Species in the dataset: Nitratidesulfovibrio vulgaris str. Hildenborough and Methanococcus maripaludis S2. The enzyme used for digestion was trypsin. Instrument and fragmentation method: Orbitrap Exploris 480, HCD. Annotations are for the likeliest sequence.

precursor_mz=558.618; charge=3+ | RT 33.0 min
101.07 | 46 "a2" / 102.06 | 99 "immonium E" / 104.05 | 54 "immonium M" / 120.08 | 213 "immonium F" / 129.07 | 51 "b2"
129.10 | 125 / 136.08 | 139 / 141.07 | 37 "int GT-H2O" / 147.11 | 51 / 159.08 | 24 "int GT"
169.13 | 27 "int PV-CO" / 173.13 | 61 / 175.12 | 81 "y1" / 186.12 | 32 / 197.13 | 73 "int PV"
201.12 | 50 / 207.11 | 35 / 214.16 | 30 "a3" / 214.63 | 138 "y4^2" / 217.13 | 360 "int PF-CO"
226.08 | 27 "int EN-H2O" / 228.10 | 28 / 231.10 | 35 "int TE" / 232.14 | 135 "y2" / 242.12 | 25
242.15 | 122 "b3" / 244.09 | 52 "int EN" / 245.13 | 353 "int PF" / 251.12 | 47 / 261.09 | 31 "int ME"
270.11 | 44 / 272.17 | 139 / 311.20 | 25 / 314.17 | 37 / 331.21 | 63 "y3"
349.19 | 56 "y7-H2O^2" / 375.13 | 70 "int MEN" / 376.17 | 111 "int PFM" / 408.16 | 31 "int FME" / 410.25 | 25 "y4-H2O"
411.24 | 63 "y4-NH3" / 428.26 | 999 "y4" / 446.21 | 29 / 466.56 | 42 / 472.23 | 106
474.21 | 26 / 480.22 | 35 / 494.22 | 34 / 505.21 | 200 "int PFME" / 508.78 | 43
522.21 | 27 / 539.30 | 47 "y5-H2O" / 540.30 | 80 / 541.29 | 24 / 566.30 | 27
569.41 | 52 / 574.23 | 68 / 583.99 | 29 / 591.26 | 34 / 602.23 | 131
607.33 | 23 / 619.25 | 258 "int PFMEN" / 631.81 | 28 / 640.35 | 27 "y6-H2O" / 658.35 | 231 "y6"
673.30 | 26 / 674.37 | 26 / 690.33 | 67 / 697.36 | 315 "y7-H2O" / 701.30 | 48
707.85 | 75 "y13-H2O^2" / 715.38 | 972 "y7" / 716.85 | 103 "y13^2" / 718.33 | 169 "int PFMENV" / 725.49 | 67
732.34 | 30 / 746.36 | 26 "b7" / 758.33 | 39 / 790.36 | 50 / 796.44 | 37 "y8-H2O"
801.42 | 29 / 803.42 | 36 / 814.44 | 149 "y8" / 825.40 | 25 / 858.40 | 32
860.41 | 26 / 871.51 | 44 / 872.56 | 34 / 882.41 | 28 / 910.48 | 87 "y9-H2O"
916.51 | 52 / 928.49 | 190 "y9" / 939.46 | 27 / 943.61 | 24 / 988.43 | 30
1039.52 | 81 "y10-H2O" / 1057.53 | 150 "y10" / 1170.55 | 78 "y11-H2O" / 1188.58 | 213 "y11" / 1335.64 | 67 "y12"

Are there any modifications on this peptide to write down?
No reportable modification.

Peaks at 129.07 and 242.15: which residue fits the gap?
A difference of 113.08 is observed; it matches leucine or isoleucine (L/I), residue mass 113.08.

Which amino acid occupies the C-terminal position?
Arginine, symbol R.

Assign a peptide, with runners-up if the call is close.
1. GAIPFMENVGTEPVGR [secure, 99%]